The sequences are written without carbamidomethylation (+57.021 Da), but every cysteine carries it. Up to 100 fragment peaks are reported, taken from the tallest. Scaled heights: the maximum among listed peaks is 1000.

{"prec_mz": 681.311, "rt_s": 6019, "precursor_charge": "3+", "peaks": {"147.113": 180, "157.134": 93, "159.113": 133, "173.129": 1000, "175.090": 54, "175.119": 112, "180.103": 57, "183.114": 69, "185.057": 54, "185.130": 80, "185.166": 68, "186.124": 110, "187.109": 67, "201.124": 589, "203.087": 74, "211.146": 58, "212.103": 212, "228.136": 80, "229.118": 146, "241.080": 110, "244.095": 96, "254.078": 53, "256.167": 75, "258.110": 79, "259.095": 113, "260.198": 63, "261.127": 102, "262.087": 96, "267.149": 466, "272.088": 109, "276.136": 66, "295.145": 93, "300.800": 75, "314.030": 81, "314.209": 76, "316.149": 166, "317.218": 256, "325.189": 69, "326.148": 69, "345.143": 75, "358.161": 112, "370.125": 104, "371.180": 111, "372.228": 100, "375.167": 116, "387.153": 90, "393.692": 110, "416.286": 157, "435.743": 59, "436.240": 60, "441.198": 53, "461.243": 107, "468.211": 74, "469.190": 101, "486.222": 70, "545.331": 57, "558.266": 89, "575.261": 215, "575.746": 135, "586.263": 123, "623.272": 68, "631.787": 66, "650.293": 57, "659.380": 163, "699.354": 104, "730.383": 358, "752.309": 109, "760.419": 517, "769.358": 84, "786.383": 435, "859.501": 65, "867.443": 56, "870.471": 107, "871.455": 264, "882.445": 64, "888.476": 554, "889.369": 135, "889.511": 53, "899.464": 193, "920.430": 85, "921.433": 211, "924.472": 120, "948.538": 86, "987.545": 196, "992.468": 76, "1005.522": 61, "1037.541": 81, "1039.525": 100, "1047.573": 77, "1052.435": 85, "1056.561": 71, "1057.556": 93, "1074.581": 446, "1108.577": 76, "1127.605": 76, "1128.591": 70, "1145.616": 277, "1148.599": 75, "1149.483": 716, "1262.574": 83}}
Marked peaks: 147.113 [y1], 623.272 [y4], 752.309 [y5], 889.369 [y6], 1052.435 [y7], 1149.483 [y8], 1262.574 [y9], 631.787 [y9++], 295.145 [b2], 267.149 [a2]
Suggested sequence: FFQEEVIPYHEEW[Dioxidation]EK
Match confidence: 40%
Measured neutral mass: 2040.911 Da

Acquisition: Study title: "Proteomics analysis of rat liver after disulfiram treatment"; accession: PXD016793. Material from Rattus norvegicus was analysed. Sample details: strain: Sprague-Dawley; material: liver; treatment: disulfiram; dose: 100 mg/kg body weight; medium: standard diet; time: 12 weeks. Protein cleavage by trypsin. Peptides were fragmented with HCD and the spectra were recorded on Q Exactive.